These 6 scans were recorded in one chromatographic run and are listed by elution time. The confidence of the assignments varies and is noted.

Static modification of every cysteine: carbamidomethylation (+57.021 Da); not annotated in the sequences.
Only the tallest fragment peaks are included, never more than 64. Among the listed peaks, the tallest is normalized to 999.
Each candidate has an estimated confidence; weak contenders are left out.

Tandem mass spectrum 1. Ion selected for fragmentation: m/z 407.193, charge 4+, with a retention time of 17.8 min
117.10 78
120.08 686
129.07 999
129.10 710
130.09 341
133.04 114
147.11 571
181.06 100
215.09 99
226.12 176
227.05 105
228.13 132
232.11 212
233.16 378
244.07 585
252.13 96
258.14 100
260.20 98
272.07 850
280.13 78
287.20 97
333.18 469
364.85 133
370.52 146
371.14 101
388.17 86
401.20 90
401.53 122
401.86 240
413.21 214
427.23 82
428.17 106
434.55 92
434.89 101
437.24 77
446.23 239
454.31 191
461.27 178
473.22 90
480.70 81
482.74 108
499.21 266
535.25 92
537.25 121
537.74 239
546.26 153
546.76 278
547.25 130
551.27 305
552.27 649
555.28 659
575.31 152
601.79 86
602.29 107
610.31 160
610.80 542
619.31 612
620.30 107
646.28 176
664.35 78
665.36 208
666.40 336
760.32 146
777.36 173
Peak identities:
  147.11 y1
  333.18 y3
  461.27 y4
  575.31 y5
  555.28 y9++
  370.52 y9+++
  619.31 y10++
  413.21 y10+++
  446.23 y11+++
  129.10 y1-H2O
  130.09 y1-NH3
  258.14 y2-H2O
  610.31 y10-H2O++
  610.80 y10-NH3++
  272.07 b2-H2O
  371.14 b3-H2O
  228.13 int VQ
  535.25 int CRAF
  120.08 imm. F
  133.04 imm. C(cam)
ID: ECVQCRAFNKGEK, 99%
Theoretical neutral mass: 1624.7450 Da; Matched intensity: 46%; Neutral mass: 1624.743 Da; Residues the ladder does not order: E1-C2, C5-F8, G11-E12

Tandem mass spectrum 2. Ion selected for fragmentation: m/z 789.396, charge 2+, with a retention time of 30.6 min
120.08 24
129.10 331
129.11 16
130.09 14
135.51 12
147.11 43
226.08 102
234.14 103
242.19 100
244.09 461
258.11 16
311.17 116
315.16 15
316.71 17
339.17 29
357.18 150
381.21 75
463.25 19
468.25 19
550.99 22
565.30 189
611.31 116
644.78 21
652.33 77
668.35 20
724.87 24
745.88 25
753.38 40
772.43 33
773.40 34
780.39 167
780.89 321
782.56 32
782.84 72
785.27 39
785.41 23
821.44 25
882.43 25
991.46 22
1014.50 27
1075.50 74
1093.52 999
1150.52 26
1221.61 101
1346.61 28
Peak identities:
  147.11 y1
  234.14 y2
  381.21 y3
  468.25 y4
  565.30 y5
  652.33 y6
  753.38 y7
  882.43 y8
  1093.52 y10
  1221.61 y11
  611.31 y11++
  724.87 y13++
  244.09 b2
  357.18 b3
  129.10 y1-H2O
  130.09 y1-NH3
  1075.50 y10-H2O
  226.08 b2-H2O
  339.17 b3-H2O
  780.39 p-H2O++
  780.89 p-NH3++
  242.19 int IK
  120.08 imm. F
ID: ENIKPNETSPSFSK, 99%
Theoretical neutral mass: 1576.7733 Da; Matched intensity: 84%; Neutral mass: 1576.777 Da; Residues the ladder does not order: P5-N6

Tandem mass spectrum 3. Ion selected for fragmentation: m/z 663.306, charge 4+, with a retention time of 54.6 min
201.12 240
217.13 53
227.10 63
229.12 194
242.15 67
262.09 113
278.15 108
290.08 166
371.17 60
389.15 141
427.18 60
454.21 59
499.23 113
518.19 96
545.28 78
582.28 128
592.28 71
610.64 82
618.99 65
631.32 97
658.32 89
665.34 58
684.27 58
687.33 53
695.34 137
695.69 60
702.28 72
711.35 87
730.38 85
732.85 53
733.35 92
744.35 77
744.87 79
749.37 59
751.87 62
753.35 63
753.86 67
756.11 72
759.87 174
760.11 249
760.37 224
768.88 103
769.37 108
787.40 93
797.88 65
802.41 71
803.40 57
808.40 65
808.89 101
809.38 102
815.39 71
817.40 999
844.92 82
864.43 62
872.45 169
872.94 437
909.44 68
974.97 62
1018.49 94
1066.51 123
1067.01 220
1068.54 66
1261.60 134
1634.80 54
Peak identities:
  1261.60 y10
  631.32 y10++
  695.34 y11++
  768.88 y12++
  817.40 y13++
  545.28 y13+++
  1066.51 y17++
  711.35 y17+++
  229.12 b2
  389.15 b3
  518.19 b4
  702.28 b6
  759.87 y12-H2O++
  760.37 y12-NH3++
  808.40 y13-H2O++
  808.89 y13-NH3++
  684.27 b6-H2O
  201.12 a2
  227.10 int EP
  242.15 int LQ
  262.09 int EC-CO
  290.08 int EC
  371.17 int PSW
  499.23 int PSWQ
  1067.01 y17++ M+1
ID: VECEPSWQPFQGHCYRLQAEK via the M+1 peak, 75%; else VECEPSWQ[Deamidated]PFQGHCYRLQAEK, 15%
Neutral mass: 2649.195 Da (M+1 peak)

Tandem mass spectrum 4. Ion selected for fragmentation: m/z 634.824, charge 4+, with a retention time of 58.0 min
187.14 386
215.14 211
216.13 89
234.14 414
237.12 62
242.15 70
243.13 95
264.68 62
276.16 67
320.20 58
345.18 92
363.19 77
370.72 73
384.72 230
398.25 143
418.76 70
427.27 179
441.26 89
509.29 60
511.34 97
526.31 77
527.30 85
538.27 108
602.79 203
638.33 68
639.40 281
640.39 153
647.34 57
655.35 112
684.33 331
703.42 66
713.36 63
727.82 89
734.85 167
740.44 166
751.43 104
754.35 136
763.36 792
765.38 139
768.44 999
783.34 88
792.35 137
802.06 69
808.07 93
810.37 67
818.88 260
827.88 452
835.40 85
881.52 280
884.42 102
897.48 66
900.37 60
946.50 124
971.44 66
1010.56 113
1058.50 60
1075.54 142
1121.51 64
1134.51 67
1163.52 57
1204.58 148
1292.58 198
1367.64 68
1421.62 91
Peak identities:
  234.14 y2
  363.19 y3
  703.42 y6
  946.50 y8
  1075.54 y9
  538.27 y9++
  1204.58 y10
  602.79 y10++
  1367.64 y11
  684.33 y11++
  734.85 y12++
  763.36 y13++
  827.88 y14++
  884.42 y15++
  765.38 y19+++
  808.07 y20+++
  242.15 b2
  398.25 b3
  511.34 b4
  639.40 b5
  320.20 b5++
  768.44 b6
  384.72 b6++
  881.52 b7
  441.26 b7++
  1010.56 b8
  216.13 y2-H2O
  345.18 y3-H2O
  1058.50 y9-NH3
  754.35 y13-H2O++
  818.88 y14-H2O++
  740.44 a6
  215.14 int EL-CO
  243.13 int EL
  526.31 int QRLQ
  527.30 int RLQE
ID: LQRLQELEGTYEENERALESK via the M+1 peak, 90%
Theoretical neutral mass: 2534.2613 Da; Matched intensity: 72%; Neutral mass: 2535.267 Da (M+1 peak); Residues the ladder does not order: N14-E15, R16-L18, S20-K21

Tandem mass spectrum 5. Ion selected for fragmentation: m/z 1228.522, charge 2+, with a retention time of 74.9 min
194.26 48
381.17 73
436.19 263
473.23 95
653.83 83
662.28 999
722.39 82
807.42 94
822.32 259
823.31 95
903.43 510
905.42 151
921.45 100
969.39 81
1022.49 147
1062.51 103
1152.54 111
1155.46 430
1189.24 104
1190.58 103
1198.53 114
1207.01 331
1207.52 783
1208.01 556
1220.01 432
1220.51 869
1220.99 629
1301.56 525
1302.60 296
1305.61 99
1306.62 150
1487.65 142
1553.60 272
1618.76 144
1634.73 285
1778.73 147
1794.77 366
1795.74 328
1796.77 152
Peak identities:
  436.19 y3
  662.28 y5
  822.32 y6
  969.39 y7
  1155.46 y8
  1553.60 y12
  473.23 b3
  903.43 b7
  1301.56 b11
  1487.65 b12
  1634.73 b13
  1794.77 b14
  1220.01 p-NH3++
  1220.51 p-NH3++ M+1
ID: [Carbamyl]-CLRLTSEPEGDWFCPECEK, 90%
Theoretical neutral mass: 2455.0243 Da; Matched intensity: 52%; Neutral mass: 2455.029 Da; Residues the ladder does not order: C1-R3, L4-E7, P8-D11, P15-E16, C17-K19

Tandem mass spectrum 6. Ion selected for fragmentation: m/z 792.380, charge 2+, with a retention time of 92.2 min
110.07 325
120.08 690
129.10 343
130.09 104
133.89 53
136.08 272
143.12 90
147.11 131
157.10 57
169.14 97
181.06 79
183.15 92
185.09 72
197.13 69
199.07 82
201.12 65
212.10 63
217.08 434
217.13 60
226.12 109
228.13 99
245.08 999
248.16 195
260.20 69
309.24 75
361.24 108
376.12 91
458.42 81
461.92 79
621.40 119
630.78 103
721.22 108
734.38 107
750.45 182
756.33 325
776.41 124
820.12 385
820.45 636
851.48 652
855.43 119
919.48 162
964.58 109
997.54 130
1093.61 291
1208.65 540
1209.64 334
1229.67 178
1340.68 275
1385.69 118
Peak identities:
  147.11 y1
  248.16 y2
  361.24 y3
  621.40 y5
  750.45 y6
  851.48 y7
  964.58 y8
  1093.61 y9
  1208.65 y10
  245.08 b2
  376.12 b3
  129.10 y1-H2O
  130.09 y1-NH3
  217.08 a2
  120.08 imm. F
ID: DEMDELTELFITK, 99%
Theoretical neutral mass: 1582.7436 Da; Matched intensity: 49%; Neutral mass: 1582.745 Da; Residues the ladder does not order: D1-E2, L9-F10

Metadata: Source organism: Homo sapiens. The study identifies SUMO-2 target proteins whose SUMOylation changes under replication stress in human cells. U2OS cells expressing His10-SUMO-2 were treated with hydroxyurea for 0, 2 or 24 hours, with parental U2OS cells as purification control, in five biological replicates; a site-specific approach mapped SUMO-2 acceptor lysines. The sample: strain: U2OS; treatment: untreated; time: 0 h; extract: His10-SUMO-2 conjugate purification (denaturing). Proteins were digested with trypsin. The fragmentation method was HCD.